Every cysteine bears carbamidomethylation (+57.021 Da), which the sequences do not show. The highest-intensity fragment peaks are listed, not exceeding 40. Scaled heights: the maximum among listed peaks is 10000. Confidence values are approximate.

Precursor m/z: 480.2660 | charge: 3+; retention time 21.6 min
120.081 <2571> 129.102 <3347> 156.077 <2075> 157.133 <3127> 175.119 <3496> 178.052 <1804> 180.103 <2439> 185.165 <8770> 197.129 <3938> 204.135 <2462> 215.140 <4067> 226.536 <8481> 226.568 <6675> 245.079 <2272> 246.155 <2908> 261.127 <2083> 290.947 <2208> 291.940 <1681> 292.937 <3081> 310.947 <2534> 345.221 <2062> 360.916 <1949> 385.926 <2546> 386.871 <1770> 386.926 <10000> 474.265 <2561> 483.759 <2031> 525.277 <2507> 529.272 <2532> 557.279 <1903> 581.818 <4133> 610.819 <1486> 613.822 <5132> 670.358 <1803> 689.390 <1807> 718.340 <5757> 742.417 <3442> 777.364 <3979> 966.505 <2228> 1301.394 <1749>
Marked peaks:
mz,ion
129.102,y1-H2O+
185.165,a2+
204.135,y2+
474.265,precursor-H2O+++
483.759,y9++
525.277,y10-CH4SO++
557.279,y10++
581.818,y11-CH4SO++
613.822,y11++
670.358,y12++
742.417,y7+
966.505,y9+
Rank 1: VILM(+15.99)SHLGRPDGK [0.99]
Error: -0.0 ppm; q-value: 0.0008; Order not shown by the fragments: S5-H6, L7-D11, G12-K13

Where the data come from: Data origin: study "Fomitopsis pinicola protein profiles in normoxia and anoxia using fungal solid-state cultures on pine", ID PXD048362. Organism of origin: Fomitopsis pinicola. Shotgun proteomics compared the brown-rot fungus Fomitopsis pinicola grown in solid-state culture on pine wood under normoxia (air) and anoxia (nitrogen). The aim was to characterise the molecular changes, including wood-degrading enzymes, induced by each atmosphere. Digestion protease: trypsin. Instrument = Orbitrap Exploris 480.